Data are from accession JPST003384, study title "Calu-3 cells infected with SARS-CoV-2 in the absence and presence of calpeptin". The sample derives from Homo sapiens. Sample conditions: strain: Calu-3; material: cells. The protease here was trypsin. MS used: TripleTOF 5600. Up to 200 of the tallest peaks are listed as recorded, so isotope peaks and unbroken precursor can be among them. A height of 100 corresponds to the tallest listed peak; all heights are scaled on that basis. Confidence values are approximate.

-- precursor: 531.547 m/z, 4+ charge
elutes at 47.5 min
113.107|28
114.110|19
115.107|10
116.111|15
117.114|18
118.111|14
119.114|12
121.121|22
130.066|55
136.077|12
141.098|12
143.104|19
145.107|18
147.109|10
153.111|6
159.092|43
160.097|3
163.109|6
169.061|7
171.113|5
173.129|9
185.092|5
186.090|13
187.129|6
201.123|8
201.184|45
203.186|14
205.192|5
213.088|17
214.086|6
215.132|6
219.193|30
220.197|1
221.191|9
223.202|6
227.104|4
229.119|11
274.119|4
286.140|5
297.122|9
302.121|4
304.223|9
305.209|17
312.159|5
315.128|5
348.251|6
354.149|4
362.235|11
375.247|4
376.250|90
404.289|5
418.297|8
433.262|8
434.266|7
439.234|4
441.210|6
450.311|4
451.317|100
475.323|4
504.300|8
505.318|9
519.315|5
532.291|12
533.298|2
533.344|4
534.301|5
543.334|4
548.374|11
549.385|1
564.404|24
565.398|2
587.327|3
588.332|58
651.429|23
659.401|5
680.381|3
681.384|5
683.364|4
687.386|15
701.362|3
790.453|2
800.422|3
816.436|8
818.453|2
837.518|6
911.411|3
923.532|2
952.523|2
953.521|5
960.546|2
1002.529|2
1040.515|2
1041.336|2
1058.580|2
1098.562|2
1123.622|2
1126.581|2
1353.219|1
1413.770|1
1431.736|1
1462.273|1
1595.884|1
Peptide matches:
  (+304.21)-APDVEGQGLDWSLK(+304.21) [firm]
Share of listed intensity explained: 53%
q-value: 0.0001
Source protein: Neuroblast differentiation-associated protein AHNAK (AHNAK, Q09666)
Position in protein: 1112-1125
Organism: Homo sapiens
Order not shown by the fragments: P2-D3, G6-L9
Peak annotations: 113.107 reporter; 114.110 reporter; 115.107 reporter; 116.111 reporter; 117.114 reporter; 118.111 reporter; 119.114 reporter; 121.121 reporter; 159.092 W immonium; 160.097 W immonium isotope; 171.113 internal GL; 173.129 internal SL-CO; 185.092 internal PD-CO; 201.123 internal SL; 213.088 internal PD; 229.119 internal VE; 274.119 internal WS; 286.140 internal VEG; 315.128 internal EGQ; 348.251 a1; 376.250 b1; 451.317 y1; 564.404 y2; 588.332 b3; 651.429 y3; 659.401 a4; 687.386 b4; 816.436 b5; 837.518 y4; 952.523 y5; 1040.515 b8-H2O